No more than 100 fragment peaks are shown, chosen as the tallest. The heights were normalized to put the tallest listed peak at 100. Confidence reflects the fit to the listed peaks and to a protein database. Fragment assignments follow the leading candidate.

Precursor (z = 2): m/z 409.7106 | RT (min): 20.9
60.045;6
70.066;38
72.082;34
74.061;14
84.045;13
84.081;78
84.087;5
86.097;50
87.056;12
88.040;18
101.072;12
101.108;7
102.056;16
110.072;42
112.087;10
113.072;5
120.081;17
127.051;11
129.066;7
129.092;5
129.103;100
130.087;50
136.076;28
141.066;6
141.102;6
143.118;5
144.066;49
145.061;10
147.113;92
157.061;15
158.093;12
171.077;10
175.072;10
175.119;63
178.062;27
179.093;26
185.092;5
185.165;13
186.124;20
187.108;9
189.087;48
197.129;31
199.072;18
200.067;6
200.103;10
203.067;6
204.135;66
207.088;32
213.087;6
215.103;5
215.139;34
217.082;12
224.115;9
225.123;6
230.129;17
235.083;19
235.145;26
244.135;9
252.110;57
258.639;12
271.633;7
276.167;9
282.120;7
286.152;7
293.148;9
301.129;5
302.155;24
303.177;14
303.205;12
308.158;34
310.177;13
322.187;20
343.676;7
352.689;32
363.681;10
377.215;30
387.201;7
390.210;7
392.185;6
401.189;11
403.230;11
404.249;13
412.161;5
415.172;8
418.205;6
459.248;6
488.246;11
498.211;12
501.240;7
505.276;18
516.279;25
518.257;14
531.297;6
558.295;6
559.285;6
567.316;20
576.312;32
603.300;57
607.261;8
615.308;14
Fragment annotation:
y1	147.113
y2	204.135
y3	303.205
y4	404.249
y5	567.316
y6++	352.689
b2	252.110
b3	415.172
y1-H2O	129.103
y1-NH3	130.087
y2-H2O	186.124
y2-NH3	187.108
b4-H2O	498.211
a1	87.056
a2	224.115
immonium V	72.082
immonium T	74.061
immonium K-NH3	84.081
immonium K	101.108
immonium H	110.072
immonium Y	136.076
Rank 1: (+57.02)-GHYTVGK
Match confidence: highly likely
Alternative assignments: nothing close
PTMs: carbamidomethylation on the N-terminus
Formula: C36H55N11O11
Calculated mass: 817.4083 Da
Mass error: -2.0 ppm
Matched intensity: 37%
Bonds covered: 6 of 6
Observed mass: 817.407 Da
Residues the ladder does not order: none

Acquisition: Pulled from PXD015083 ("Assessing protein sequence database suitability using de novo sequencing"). Experimental condition: organism: Leucoraja erinacea (little skate); material: ampullae of Lorenzini hydrogel; extract: tryptic digest, MCX solid phase extraction. Protein cleavage by trypsin. The method of fragmentation was HCD.